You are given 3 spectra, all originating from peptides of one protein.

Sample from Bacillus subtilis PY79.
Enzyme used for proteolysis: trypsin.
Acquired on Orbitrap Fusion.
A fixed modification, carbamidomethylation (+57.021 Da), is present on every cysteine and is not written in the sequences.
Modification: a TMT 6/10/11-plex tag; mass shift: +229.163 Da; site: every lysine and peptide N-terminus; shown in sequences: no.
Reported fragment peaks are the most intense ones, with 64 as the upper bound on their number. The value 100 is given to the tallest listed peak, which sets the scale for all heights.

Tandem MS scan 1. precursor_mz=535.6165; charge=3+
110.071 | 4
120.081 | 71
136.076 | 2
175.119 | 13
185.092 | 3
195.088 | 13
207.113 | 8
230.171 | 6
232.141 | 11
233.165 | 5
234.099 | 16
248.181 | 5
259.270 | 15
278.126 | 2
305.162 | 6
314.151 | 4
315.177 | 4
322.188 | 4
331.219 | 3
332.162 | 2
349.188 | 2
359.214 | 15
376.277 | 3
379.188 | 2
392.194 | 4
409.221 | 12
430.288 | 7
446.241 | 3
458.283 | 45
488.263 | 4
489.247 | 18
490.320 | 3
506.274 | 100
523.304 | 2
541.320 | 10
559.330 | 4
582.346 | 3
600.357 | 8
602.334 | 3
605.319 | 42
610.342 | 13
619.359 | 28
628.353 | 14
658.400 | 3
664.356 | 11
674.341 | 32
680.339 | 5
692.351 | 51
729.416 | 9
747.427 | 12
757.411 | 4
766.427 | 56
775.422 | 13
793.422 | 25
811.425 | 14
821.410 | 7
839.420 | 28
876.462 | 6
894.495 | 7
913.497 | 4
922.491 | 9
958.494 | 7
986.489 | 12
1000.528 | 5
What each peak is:
imm. F 120.081
y1 175.119
internal PS 185.092
tag ion 230.171
y2-NH3 305.162
internal PSF-H2O 314.151
y2 322.188
a1 331.219
internal PSF 332.162
b1 359.214
y3-NH3 392.194
y3 409.221
a2 430.288
b2 458.283
y4-H2O 488.263
y4-NH3 489.247
y4 506.274
b3-CH4SO 541.320
y5-NH3 602.334
b3 605.319
y5 619.359
b4-CH4SO 628.353
a4 664.356
b4-H2O 674.341
b4 692.351
y6 766.427
b5-CH4SO 775.422
a5 811.425
b5-H2O 821.410
b5 839.420
y7 913.497
b6-CH4SO 922.491
a6 958.494
b6 986.489
y8 1000.528
Shortlist:
#1 EVM[+15.9949]SFFLPSFR [very strong]

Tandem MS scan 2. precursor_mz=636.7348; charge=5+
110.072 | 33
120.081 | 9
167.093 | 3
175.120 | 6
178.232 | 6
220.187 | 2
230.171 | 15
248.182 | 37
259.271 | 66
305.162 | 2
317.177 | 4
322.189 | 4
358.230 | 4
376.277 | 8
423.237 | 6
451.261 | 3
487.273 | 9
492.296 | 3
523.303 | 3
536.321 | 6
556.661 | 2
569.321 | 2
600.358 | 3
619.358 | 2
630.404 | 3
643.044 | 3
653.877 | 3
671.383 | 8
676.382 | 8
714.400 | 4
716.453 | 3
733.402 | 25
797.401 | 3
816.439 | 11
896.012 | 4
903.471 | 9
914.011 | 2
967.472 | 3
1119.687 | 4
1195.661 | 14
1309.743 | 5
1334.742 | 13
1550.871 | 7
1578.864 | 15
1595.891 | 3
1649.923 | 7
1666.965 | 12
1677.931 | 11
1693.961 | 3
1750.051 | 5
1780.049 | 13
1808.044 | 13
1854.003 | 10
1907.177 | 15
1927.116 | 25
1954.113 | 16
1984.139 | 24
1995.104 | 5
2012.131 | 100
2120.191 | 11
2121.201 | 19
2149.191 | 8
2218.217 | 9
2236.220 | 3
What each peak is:
imm. H 110.072
imm. F 120.081
y1 175.120
tag ion 230.171
y2-NH3 305.162
y2 322.189
b1 358.230
y3 423.237
b9³⁺ 451.261
b2 487.273
b6²⁺ 492.296
y4 536.321
b3 600.358
y5-CH4SO 619.358
b15³⁺ 671.383
b9²⁺ 676.382
b4 714.400
y7-CH4SO 733.402
y7 797.401
b13-NH3²⁺ 896.012
y9-CH4SO 967.472
b8 1195.661
b9-NH3 1334.742
b11-NH3 1578.864
b11 1595.891
b12-NH3 1677.931
a13 1780.049
b13 1808.044
a15 1984.139
b15-NH3 1995.104
b15 2012.131
a16 2121.201
b16 2149.191
b17-H2O 2218.217
b17 2236.220
Shortlist:
#1 QELNLRPDRPFVLFGHSM[+15.9949]GGM[+15.9949]ITFR [very strong]

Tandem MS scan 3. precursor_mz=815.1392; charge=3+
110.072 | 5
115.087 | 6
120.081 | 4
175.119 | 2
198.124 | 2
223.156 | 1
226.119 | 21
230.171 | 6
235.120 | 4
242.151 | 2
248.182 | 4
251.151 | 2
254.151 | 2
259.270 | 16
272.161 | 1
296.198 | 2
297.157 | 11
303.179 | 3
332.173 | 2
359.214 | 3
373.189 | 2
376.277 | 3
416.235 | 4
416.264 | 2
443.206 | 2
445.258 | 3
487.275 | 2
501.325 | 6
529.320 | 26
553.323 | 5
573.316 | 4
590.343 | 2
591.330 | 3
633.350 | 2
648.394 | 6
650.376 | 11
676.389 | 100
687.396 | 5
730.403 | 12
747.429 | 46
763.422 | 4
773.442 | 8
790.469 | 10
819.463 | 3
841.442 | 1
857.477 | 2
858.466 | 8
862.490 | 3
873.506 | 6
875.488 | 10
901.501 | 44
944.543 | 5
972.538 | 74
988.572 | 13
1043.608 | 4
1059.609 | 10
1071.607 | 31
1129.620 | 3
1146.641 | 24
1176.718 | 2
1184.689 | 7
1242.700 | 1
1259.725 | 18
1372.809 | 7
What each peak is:
imm. H 110.072
imm. F 120.081
y1 175.119
internal PQ-CO 198.124
internal HI-CO 223.156
internal PQ 226.119
tag ion 230.171
internal PH 235.120
internal IQ 242.151
internal HI 251.151
internal ISA-H2O 254.151
internal ISA 272.161
internal PQA 297.157
y2 303.179
internal PPH 332.173
b1 359.214
internal FPQ 373.189
b2 416.235
y3 416.264
internal PPHI 445.258
a3 501.325
b3 529.320
y4 553.323
internal PPHIQ 573.316
y5-NH3 633.350
a4 648.394
y5 650.376
b4 676.389
y6-NH3 730.403
y6 747.429
b5 773.442
y7-NH3 858.466
a6 873.506
y7 875.488
b6 901.501
a7 944.543
b7 972.538
y8 988.572
a8 1043.608
y9 1059.609
b8 1071.607
y10-NH3 1129.620
y10 1146.641
b9 1184.689
y11-NH3 1242.700
y11 1259.725
y12 1372.809
Shortlist:
#1 EGIFPQAVIISAIQPPHIQR [very strong]

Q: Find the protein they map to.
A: Surfactin synthase thioesterase subunit (srfAD, Q08788).

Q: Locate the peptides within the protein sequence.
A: QELNLRPDRPFVLFGHSMGGMITFR (70-94), EGIFPQAVIISAIQPPHIQR (102-121), EVMSFFLPSFR (151-161).

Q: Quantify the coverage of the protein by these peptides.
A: The coverage comes to 56 of 242 residues, or 23%.